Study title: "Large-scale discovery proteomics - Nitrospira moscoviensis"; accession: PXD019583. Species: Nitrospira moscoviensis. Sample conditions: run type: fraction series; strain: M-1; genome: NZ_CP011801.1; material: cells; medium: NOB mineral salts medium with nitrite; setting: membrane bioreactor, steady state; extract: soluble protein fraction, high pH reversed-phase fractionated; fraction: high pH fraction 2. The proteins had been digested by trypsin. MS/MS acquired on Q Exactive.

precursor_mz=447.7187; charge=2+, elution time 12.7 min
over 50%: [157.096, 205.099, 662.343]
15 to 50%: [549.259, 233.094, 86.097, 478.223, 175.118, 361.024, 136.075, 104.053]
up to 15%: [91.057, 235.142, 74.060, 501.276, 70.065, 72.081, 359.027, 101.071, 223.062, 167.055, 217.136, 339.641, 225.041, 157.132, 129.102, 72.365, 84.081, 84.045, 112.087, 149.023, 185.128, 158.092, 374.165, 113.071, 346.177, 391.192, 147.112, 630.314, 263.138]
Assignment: TMLASSER
How sure: confident, 99%
Alternatives: -
Modifications: none; Molecular formula: C35H63N11O14S; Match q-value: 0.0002
Ion assignments: a1 (74.060), imm. E-H2O (84.045), imm. L/I (86.097), imm. M (104.053), imm. R-NH3 (112.087), LA-CO internal (157.132), y1-NH3 (158.092), y1 (175.118), LA internal (185.128), a2 (205.099), b2 (233.094), b3 (346.177), y3-NH3 (374.165), y3 (391.192), y4 (478.223), y5 (549.259), y6 (662.343)